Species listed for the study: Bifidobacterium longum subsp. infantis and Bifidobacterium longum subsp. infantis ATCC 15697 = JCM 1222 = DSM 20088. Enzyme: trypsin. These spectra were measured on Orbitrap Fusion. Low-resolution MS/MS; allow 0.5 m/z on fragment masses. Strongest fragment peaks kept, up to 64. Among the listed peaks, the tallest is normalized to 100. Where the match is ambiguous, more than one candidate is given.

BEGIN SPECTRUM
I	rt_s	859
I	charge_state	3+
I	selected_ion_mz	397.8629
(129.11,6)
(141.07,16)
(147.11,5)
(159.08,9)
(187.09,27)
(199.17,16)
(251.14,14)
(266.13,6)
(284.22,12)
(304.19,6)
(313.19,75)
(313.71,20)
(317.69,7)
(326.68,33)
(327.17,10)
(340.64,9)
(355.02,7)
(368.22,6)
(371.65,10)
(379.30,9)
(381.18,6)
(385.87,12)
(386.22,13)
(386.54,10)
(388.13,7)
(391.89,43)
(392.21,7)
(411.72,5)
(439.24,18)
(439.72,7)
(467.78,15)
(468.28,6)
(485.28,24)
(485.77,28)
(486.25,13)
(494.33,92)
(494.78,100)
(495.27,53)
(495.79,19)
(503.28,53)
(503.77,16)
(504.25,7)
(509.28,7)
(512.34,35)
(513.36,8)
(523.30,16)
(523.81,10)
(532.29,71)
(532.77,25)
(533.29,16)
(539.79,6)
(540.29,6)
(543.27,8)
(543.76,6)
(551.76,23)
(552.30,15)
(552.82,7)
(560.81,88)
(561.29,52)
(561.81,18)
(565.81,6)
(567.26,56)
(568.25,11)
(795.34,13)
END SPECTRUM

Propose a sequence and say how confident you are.
ADQHDIDLHK, 99%

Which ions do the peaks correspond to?
y1-H2O	129.11
y1	147.11
a2	159.08
b2	187.09
y3²⁺	199.17
y2-H2O	266.13
y2	284.22
y5²⁺	313.19
b6²⁺	340.64
y3-H2O	379.30
precursor-H2O³⁺	391.89
y7²⁺	439.24
y8²⁺	503.28
y4	512.34
y4 iso1	513.36
b9²⁺	523.30
y9²⁺	560.81
b5	567.26
b5 iso1	568.25
b7	795.34